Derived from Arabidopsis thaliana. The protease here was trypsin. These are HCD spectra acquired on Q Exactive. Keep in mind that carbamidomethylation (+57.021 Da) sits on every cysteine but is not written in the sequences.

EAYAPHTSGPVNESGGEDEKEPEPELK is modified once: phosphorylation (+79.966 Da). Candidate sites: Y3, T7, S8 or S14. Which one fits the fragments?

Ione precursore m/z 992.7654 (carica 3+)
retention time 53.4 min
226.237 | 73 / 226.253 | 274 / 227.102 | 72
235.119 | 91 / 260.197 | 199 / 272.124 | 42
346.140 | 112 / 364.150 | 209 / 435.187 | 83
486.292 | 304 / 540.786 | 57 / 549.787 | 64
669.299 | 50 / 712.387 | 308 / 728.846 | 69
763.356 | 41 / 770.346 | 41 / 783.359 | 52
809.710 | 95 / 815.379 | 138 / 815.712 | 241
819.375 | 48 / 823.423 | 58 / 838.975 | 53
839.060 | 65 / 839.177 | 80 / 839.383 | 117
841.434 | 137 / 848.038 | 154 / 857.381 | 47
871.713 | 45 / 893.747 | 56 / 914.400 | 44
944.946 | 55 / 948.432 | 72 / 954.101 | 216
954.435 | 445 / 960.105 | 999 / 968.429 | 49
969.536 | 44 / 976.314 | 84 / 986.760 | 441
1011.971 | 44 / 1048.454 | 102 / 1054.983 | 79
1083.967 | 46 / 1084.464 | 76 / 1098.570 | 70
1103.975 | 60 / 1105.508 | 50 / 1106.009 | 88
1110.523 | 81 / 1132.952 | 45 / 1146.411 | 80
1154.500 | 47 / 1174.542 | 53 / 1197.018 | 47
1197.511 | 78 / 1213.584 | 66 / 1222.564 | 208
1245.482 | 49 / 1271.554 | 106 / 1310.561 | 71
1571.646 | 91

The assignment to S14 agrees with b8 at 857.381, b9 at 914.400 and b11 at 1110.523, while the assignment to S8 does not. Putting the modification on S14 matches b8 at 857.381, y20^2 at 1103.975 and b11 at 1110.523; putting it on T7 does not. Localization to S14 is in line with b3 at 364.150, b4 at 435.187 and y23^2 at 1271.554; localization to Y3 is not. With the modification at S14, the peptide reads EAYAPHTSGPVNES(+79.97)GGEDEKEPEPELK.

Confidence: 99%
Fragment assignments: {"960.105": "p-H3PO4^3", "986.760": "p-H2O^3", "712.387": "y6", "486.292": "y4", "364.150": "b3", "1222.564": "y23-H3PO4^2", "260.197": "y2", "841.434": "y7", "346.140": "b3-H2O", "1271.554": "y23^2", "235.119": "internal PH", "1106.009": "y21-H3PO4^2 M+1", "435.187": "b4", "1110.523": "b11", "1054.983": "y20-H3PO4^2", "1197.511": "b23-H3PO4^2 M+1", "1084.464": "b21-H3PO4^2 M+1", "227.102": "internal EP", "1098.570": "y9", "728.846": "y13^2", "1213.584": "y10", "549.787": "y9^2", "1103.975": "y20^2", "823.423": "y7-H2O", "540.786": "y9-H2O^2", "669.299": "b6", "1105.508": "y21-H3PO4^2", "1154.500": "y21^2", "1197.018": "b23-H3PO4^2", "857.381": "b8", "1083.967": "b21-H3PO4^2", "1132.952": "b21^2", "871.713": "y24^3", "914.400": "b9", "770.346": "b7", "763.356": "y14-H3PO4^2"}